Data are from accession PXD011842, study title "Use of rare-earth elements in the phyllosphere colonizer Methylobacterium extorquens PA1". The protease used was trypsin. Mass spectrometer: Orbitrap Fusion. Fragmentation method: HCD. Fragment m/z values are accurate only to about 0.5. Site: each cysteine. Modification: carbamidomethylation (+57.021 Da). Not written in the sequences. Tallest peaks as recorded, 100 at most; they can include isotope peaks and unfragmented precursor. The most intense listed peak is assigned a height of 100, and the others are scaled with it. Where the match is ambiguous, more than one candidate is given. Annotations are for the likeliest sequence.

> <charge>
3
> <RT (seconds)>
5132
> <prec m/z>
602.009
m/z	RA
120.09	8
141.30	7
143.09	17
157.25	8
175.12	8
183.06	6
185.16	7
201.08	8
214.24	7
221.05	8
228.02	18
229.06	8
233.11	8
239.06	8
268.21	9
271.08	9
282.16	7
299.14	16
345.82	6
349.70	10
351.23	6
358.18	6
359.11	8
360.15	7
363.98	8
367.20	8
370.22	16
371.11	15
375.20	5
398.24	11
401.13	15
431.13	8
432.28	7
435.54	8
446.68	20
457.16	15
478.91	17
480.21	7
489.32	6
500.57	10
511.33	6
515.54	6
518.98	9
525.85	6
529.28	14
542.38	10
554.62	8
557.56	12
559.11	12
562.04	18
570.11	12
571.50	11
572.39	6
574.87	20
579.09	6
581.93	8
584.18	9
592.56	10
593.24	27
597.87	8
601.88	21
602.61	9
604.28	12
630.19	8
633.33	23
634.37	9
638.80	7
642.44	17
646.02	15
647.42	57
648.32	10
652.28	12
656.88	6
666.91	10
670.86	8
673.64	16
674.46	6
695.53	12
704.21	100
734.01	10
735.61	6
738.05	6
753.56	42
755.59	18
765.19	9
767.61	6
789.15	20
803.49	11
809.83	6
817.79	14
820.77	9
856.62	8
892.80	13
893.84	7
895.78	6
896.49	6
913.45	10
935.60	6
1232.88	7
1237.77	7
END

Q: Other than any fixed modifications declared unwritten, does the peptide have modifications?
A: No, none to report.

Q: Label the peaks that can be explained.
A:
y1 +R	175.12
y3 +LL	401.13
y3++	201.08
y4 +Q	529.28
y5 +L	642.44
y6 +L	755.59
y9++ +DDH	562.04
y11++ +GN	647.42
y12++ +L	704.21
y13++ +V	753.56
y14++ +A	789.15
b3 +GGL	228.02
b4 +A	299.14
b5 +V	398.24
b10++	457.16
b12++ +HL	581.93
y2-NH3 or a4	271.08

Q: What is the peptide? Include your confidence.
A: GGLAVLGNDDHLLQLLR - 0.99

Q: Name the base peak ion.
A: The peak at m/z 704.21 is assigned to y12++, which represents the last 12 residues (LGNDDHLLQLLR), charge 2+.

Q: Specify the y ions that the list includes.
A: y1, y3, y4, y5, y6, y9, y11, y12, y13 and y14.